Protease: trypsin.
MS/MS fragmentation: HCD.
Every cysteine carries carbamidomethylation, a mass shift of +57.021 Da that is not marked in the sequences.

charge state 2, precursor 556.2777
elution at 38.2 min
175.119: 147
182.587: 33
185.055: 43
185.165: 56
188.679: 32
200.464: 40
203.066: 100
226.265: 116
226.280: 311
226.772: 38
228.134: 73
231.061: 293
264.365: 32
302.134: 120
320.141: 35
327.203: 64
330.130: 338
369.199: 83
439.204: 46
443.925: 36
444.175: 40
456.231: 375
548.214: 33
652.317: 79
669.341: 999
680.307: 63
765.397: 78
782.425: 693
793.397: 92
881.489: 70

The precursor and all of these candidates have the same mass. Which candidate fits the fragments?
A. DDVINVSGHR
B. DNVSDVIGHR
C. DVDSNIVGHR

Candidate A.

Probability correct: 0.95
Assigned peaks:
669.34 → y6
782.43 → y7
456.23 → y4
330.13 → b3
231.06 → b2
175.12 → y1
302.13 → a3
203.07 → a2
369.20 → y3
652.32 → y6-NH3
765.40 → y7-NH3
228.13 → internal IN
881.49 → y8
327.20 → internal VIN
439.20 → y4-NH3